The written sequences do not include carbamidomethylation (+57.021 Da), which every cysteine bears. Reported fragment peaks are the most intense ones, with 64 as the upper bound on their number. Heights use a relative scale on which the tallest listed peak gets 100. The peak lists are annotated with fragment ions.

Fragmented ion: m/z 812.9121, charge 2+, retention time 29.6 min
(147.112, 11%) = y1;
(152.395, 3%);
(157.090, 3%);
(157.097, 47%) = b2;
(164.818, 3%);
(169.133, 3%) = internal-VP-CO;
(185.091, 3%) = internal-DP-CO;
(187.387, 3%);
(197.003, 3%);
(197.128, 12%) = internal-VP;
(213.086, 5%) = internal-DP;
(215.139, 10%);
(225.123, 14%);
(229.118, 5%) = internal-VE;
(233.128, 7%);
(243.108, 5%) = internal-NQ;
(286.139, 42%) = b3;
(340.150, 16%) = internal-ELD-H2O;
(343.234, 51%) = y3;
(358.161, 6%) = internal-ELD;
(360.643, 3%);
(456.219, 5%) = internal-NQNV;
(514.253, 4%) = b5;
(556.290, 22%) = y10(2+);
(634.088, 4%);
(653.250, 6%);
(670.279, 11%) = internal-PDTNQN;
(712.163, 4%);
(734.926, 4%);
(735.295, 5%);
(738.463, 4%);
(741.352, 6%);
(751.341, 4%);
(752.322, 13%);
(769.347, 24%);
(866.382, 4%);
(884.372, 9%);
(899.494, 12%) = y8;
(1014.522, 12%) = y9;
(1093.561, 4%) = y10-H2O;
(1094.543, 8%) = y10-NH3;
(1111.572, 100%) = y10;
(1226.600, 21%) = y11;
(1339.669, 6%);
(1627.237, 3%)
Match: GVELDPDTNQNVPVK
Confidence in the match: almost certain
Modifications: none; Formula: C69H113N19O26; Mass error: -0.5 ppm; Bond coverage: 8 of 14; Observed mass: 1623.810 Da; Order not fixed by the main ion series: G1-V2, T8-V12, P13-V14

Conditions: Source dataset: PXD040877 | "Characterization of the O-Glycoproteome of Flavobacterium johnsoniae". Sample organism: Flavobacterium johnsoniae UW101. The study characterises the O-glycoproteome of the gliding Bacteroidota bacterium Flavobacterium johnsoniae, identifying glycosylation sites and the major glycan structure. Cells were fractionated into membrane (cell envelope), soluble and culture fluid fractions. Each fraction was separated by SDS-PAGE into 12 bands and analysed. Conditions of this sample: strain: UW101; extract: SDS-PAGE gel bands, trypsin digest. Digested with trypsin. Tandem mass spectra were obtained on Orbitrap Fusion Lumos.